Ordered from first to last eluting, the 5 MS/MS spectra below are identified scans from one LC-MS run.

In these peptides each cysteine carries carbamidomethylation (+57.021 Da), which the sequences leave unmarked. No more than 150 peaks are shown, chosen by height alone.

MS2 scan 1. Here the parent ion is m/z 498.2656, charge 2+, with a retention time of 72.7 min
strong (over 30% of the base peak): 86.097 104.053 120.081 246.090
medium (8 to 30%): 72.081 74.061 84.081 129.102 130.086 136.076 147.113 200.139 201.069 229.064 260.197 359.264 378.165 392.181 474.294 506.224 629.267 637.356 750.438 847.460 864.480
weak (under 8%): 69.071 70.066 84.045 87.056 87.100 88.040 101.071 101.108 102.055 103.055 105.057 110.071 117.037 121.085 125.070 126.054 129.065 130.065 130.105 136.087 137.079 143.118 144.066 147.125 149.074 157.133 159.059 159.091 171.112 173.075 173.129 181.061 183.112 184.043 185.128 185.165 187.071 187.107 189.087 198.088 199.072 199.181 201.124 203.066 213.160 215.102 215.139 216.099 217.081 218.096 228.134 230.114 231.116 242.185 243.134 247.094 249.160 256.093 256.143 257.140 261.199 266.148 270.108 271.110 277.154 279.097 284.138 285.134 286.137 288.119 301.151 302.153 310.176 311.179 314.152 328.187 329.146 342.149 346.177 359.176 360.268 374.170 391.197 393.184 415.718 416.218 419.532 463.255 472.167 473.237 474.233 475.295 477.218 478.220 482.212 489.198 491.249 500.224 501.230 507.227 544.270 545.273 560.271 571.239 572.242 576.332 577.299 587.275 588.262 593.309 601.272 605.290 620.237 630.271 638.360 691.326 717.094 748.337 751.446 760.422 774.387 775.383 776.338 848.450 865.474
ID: MNLYDVIK
P(correct): 0.99
Peak labels: 72.081 -> Imm-V | 84.081 -> Imm-K-NH3 | 86.097 -> Imm-L/I | 87.056 -> Imm-N | 87.100 -> Imm-L/I M+1 | 88.040 -> Imm-D | 101.108 -> Imm-K | 104.053 -> Imm-M | 105.057 -> Imm-M M+1 | 129.102 -> y1-H2O | 130.086 -> y1-NH3 | 130.105 -> y1-H2O M+1 | 136.076 -> Imm-Y | 137.079 -> Imm-Y M+1 | 147.113 -> y1 | 185.165 -> int(VI-CO) | 187.107 -> int(DV-CO) | 200.139 -> int(NL-CO) | 213.160 -> int(VI) | 215.102 -> int(DV) | 218.096 -> a2 | 228.134 -> int(NL) | 229.064 -> b2-NH3 | 242.185 -> y2-H2O | 246.090 -> b2 | 247.094 -> b2 M+1 | 249.160 -> int(LY-CO) | 260.197 -> y2 | 261.199 -> y2 M+1 | 277.154 -> int(LY) | 279.097 -> int(YD) | 310.176 -> y5-H2O++ | 328.187 -> int(DVI) | 342.149 -> b3-NH3 | 359.176 -> b3 | 359.264 -> y3 | 360.268 -> y3 M+1 | 378.165 -> int(YDV) | 391.197 -> int(NLY) | 392.181 -> int(LYD) | 393.184 -> int(LYD) M+1 | 474.294 -> y4 | 475.295 -> y4 M+1 | 491.249 -> int(LYDV) | 506.224 -> int(NLYD) | 507.227 -> int(NLYD) M+1 | 620.237 -> b5-NH3 | 637.356 -> y5 | 638.360 -> y5 M+1 | 750.438 -> y6 | 751.446 -> y6 M+1 | 847.460 -> y7-NH3 | 864.480 -> y7

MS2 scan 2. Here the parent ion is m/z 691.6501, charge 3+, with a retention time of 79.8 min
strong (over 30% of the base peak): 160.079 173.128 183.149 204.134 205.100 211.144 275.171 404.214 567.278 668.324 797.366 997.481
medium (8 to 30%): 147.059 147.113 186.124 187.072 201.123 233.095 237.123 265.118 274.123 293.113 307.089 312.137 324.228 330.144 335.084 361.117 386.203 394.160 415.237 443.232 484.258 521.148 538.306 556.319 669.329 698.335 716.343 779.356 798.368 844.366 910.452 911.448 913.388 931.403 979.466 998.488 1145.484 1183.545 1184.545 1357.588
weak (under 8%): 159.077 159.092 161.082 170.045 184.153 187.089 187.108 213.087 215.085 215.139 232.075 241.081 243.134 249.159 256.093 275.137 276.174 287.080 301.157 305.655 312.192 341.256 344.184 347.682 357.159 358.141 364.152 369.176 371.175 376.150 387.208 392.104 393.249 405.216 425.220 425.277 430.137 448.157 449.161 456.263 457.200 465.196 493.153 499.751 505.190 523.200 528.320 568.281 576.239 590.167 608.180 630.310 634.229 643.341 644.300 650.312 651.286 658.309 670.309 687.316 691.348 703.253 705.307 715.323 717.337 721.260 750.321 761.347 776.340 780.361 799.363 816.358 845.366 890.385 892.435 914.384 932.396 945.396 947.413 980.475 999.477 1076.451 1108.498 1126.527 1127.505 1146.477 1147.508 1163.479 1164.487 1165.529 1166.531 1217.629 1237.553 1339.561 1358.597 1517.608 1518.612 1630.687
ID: ITYGDYAEYTKTDEFEK
P(correct): 0.90
Peak labels: 147.113 -> y1 | 215.139 -> b2 | 644.300 -> b11-H2O++ | 750.321 -> y6-H2O | 761.347 -> b13++ | 890.385 -> b15-H2O++ | 913.388 -> b8 | 914.384 -> b8 M+1 | 979.466 -> y8-H2O | 980.475 -> y8-H2O M+1 | 997.481 -> y8 | 998.488 -> y8 M+1 | 1076.451 -> b9

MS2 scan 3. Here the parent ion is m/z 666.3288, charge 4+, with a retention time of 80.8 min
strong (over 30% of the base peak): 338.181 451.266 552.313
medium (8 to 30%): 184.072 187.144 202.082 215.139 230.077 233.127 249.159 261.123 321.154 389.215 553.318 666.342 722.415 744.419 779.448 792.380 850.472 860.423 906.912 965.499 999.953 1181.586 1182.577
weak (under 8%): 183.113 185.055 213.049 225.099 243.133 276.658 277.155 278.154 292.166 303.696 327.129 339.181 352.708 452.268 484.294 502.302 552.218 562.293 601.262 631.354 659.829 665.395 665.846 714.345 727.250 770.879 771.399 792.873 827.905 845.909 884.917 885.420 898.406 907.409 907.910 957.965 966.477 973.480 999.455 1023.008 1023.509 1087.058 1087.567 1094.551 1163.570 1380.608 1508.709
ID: NDPYKLELIEEHSEDAGGLTIYR
P(correct): 0.99
Peak labels: 187.144 -> int(LT-CO) | 202.082 -> a2 | 213.049 -> b2-NH3 | 215.139 -> int(LT) | 225.099 -> int(HS) | 230.077 -> b2 | 233.127 -> int(PY-CO) | 243.133 -> int(LE) | 249.159 -> int(IY-CO) | 261.123 -> int(PY) | 276.658 -> y4++ | 277.155 -> int(IY) | 292.166 -> int(YK) | 321.154 -> y2-NH3 | 327.129 -> b3 | 338.181 -> y2 | 339.181 -> y2 M+1 | 352.708 -> y6-H2O++ | 389.215 -> int(PYK) | 451.266 -> y3 | 452.268 -> y3 M+1 | 502.302 -> int(PYKL) | 552.313 -> y4 | 553.318 -> y4 M+1 | 601.262 -> b5-NH3 | 659.829 -> y12++ | 714.345 -> b6-NH3 | 722.415 -> y6 | 779.448 -> y7 | 850.472 -> y8 | 860.423 -> b7 | 898.406 -> b15-NH3++ | 906.912 -> b15++ | 907.409 -> b15++ M+1 | 907.910 -> b15++ M+2 | 957.965 -> y17-NH3++ | 965.499 -> y9 | 966.477 -> y17++ | 973.480 -> b8 | 999.455 -> b18++ | 1023.008 -> y18++ | 1023.509 -> y18++ M+1 | 1087.058 -> y19++ | 1087.567 -> y19++ M+1 | 1094.551 -> y10 | 1163.570 -> y11-H2O | 1181.586 -> y11

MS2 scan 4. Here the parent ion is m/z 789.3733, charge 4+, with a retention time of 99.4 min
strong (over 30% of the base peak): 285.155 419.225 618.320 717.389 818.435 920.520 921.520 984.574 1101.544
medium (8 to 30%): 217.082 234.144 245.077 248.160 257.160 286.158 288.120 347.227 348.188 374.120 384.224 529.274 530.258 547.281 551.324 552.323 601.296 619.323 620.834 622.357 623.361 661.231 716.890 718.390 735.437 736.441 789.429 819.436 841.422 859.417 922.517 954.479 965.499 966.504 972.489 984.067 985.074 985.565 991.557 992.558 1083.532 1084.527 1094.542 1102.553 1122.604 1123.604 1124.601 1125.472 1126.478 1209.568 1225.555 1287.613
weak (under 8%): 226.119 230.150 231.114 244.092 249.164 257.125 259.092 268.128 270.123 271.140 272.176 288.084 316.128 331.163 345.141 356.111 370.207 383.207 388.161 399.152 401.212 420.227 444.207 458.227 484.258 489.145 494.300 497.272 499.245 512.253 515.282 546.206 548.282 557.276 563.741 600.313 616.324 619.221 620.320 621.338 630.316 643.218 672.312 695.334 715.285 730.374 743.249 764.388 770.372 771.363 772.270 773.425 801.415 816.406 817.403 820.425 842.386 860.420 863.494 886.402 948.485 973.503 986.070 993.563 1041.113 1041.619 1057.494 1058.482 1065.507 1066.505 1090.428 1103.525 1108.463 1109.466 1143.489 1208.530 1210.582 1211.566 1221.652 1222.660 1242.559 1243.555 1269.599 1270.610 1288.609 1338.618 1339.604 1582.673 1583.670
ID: ETGKVTNEIEWLTADEEDEFTVAQANSK
P(correct): 0.99
Peak labels: 217.082 -> int(DE-CO) | 234.144 -> y2 | 244.092 -> int(NE) | 245.077 -> int(DE) | 259.092 -> int(EE) | 271.140 -> int(AQA) | 288.120 -> b3 | 316.128 -> int(EW) | 331.163 -> y3-NH3 | 345.141 -> int(TNE) | 348.188 -> y3 | 356.111 -> int(DEE-H2O) | 370.207 -> int(VAQA) | 374.120 -> int(DEE) | 401.212 -> y4-H2O | 419.225 -> y4 | 420.227 -> y4 M+1 | 444.207 -> int(VTNE) | 458.227 -> int(TNEI) | 489.145 -> int(DEED) | 497.272 -> b5-H2O | 515.282 -> b5 | 529.274 -> y5-H2O | 530.258 -> y5-NH3 | 547.281 -> y5 | 548.282 -> y5 M+1 | 600.313 -> y6-H2O | 601.296 -> y6-NH3 | 616.324 -> b6 | 618.320 -> y6 | 619.323 -> y6 M+1 | 620.320 -> y6 M+2 | 717.389 -> y7 | 718.390 -> y7 M+1 | 730.374 -> b7 | 801.415 -> y8-NH3 | 818.435 -> y8 | 819.436 -> y8 M+1 | 842.386 -> b8-NH3 | 859.417 -> b8 | 860.420 -> b8 M+1 | 948.485 -> y9-NH3 | 954.479 -> b9-H2O | 965.499 -> y9 | 966.504 -> y9 M+1 | 972.489 -> b9 | 1083.532 -> b10-H2O | 1084.527 -> b10-H2O M+1 | 1094.542 -> y10 | 1101.544 -> b10 | 1102.553 -> b10 M+1 | 1209.568 -> y11 | 1210.582 -> y11 M+1 | 1269.599 -> b11-H2O | 1270.610 -> b11-NH3 | 1287.613 -> b11 | 1288.609 -> b11 M+1 | 1338.618 -> y12 | 1582.673 -> y14 | 1583.670 -> y14 M+1
Another precursor seems to contribute: NAVVDGDVDNGSVMAGQIAGFVTK (3+, m/z 788.72): 248.160 -> y2 | 285.155 -> b3 | 347.227 -> y3 | 384.224 -> b4 | 494.300 -> y4 | 622.357 -> y6 | 735.437 -> y7 | 770.372 -> b8 | 863.494 -> y8 | 920.520 -> y9 | 991.557 -> y10 | 1143.489 -> b12 | 1242.559 -> b13

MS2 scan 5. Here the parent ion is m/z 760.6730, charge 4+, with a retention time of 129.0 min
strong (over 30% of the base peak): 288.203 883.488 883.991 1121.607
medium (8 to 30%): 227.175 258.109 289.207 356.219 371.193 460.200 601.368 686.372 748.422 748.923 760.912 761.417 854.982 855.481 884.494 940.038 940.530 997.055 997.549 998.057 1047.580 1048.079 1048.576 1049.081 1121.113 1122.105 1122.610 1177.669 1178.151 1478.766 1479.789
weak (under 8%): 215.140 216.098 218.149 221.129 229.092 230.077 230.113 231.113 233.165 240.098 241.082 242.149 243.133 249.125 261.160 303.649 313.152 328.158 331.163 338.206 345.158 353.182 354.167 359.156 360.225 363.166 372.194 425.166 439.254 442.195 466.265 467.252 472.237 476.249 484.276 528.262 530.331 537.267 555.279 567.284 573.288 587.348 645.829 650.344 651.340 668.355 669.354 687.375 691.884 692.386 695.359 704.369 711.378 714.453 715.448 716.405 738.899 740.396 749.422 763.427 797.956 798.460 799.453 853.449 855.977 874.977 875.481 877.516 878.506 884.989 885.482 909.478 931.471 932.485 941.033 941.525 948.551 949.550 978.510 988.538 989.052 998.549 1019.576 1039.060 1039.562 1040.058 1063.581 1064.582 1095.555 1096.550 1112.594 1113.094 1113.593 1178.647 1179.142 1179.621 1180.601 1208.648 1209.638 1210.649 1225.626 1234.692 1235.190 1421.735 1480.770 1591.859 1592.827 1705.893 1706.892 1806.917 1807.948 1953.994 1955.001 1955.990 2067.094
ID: TTQELLIFTNLGNVIYRPIHELADIR
P(correct): 0.99
Peak labels: 215.140 -> int(EL-CO) | 216.098 -> int(TN) | 221.129 -> int(FT-CO) | 227.175 -> int(LL) | 230.113 -> int(TQ) | 231.113 -> int(FT-H2O) | 233.165 -> int(IF-CO) | 240.098 -> int(QE-H2O) | 243.133 -> int(EL) | 249.125 -> int(FT) | 258.109 -> int(QE) | 261.160 -> int(IF) | 288.203 -> y2 | 289.207 -> y2 M+1 | 313.152 -> b3-H2O | 331.163 -> b3 | 338.206 -> int(ELL-H2O) | 345.158 -> int(FTN-H2O) | 353.182 -> int(QEL-H2O) | 356.219 -> int(ELL) | 359.156 -> int(TQE) | 363.166 -> int(FTN) | 371.193 -> int(QEL) | 372.194 -> int(QEL) M+1 | 442.195 -> b4-H2O | 460.200 -> b4 | 472.237 -> int(TQEL) | 476.249 -> int(IFTN) | 484.276 -> int(QELL) | 555.279 -> b5-H2O | 573.288 -> b5 | 587.348 -> y5 | 668.355 -> b6-H2O | 669.354 -> b6-H2O M+1 | 686.372 -> b6 | 687.375 -> b6 M+1 | 691.884 -> y11++ | 692.386 -> y11++ M+1 | 716.405 -> y6 | 748.422 -> y12++ | 748.923 -> y12++ M+1 | 749.422 -> y12++ M+2 | 797.956 -> y13++ | 798.460 -> y13++ M+1 | 799.453 -> b7 | 853.449 -> y7 | 854.982 -> y14++ | 855.481 -> y14++ M+1 | 855.977 -> y14++ M+2 | 874.977 -> y15-NH3++ | 875.481 -> y15-NH3++ M+1 | 883.488 -> y15++ | 883.991 -> y15++ M+1 | 884.494 -> y15++ M+2 | 884.989 -> y15++ M+3 | 940.038 -> y16++ | 988.538 -> y17-NH3++ | 989.052 -> b17++ | 997.055 -> y17++ | 997.549 -> y17++ M+1 | 998.057 -> y17++ M+2 | 1019.576 -> a9 | 1039.060 -> y18-NH3++ | 1039.562 -> y18-NH3++ M+1 | 1040.058 -> y18-NH3++ M+2 | 1047.580 -> b9 | 1048.576 -> b9 M+1 | 1063.581 -> y9 | 1064.582 -> y9 M+1 | 1112.594 -> y19-NH3++ | 1113.094 -> y19-NH3++ M+1 | 1113.593 -> y19-NH3++ M+2 | 1121.113 -> y19++ | 1121.607 -> y19++ M+1 | 1122.105 -> y19++ M+2 | 1122.610 -> y19++ M+3 | 1177.669 -> y20++
Another precursor seems to contribute: NNVASVTFADNEAAYLAGIAAAK (3+, m/z 761.05): 218.149 -> y2 | 229.092 -> b2 | 360.225 -> y4 | 530.331 -> y6 | 601.368 -> y7 | 714.453 -> y8 | 877.516 -> y9 | 948.551 -> y10 | 1953.994 -> y20

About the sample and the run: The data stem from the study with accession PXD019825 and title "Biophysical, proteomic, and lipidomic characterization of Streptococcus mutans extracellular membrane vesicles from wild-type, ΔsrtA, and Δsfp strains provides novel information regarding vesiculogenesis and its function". Sampled organism(s): Streptococcus mutans serotype C. Conditions of this sample: material: cytoplasmic membrane; medium: Terleckyj defined medium; genotype: srtA deletion. For digestion, trypsin was used. The experiment used Q Exactive HF as its mass spectrometer.